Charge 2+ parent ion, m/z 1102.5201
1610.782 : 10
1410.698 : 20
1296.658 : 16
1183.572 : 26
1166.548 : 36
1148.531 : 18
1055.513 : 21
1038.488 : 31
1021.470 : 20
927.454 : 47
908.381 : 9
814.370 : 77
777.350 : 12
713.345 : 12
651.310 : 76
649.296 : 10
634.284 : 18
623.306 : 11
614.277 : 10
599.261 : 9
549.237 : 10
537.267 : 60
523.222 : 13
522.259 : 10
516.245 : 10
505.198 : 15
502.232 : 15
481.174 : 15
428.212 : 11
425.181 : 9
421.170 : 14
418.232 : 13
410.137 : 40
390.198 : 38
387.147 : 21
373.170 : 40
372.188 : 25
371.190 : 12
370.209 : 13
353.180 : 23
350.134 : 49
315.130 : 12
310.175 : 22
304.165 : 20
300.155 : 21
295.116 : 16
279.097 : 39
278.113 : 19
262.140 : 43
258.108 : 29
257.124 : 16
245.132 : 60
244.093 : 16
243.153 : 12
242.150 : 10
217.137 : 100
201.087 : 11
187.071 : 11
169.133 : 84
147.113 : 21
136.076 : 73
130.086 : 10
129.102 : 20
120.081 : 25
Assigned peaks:
ion	m/z
imm(F)	120.081
y1-H2O	129.102
y1-NH3	130.086
imm(Y)	136.076
y1	147.113
int(DA)	187.071
int(AE)	201.087
a2	217.137
int(IQ)	242.150
int(EN)	244.093
b2	245.132
int(QQ)	257.124
int(DAA)	258.108
y2	262.140
int(YN)	278.113
int(YD)	279.097
int(AEN)	315.130
int(YDA)	350.134
int(IQQ)	370.209
y3-H2O	372.188
y3-NH3	373.170
y3	390.198
int(MYD)	410.137
int(YDAA)	421.170
int(YNF)	425.181
int(AENI)	428.212
int(MYDA)	481.174
b4	523.222
y4	537.267
y5-NH3	634.284
y5	651.310
y6	814.370
b8	908.381
y7	927.454
b9	1021.470
y8-NH3	1038.488
y8	1055.513
y9-NH3	1166.548
y9	1183.572
y10	1296.658
y11	1410.698
y13	1610.782
Rank 1: LMYDAAENIQQLYNFQDK
Certainty: 99%
Formula: C98H146N24O32S
Calculated mass: 2203.0256 Da
Mass error: +0.0 ppm
Explained intensity: 76%
Backbone bonds with an ion: 14 of 17
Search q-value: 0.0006
Observed mass: 2203.026 Da
Residues the ladder does not order: L1-M2, Y3-D4, A6-E7

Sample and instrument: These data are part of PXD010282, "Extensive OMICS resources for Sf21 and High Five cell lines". Species listed for the study: Spodoptera frugiperda and Trichoplusia ni. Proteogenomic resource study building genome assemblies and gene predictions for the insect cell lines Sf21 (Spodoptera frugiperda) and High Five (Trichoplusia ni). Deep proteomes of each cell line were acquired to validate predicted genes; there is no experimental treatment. Sample details: strain: Sf21; material: cells; extract: tryptic peptides, high pH reversed-phase prefractionated; method: MaxQuant Andromeda peak list, HCD FTMS. Protein cleavage by trypsin. The peak lists were processed by MaxQuant, which moves fragments of known charge to their 1+ m/z.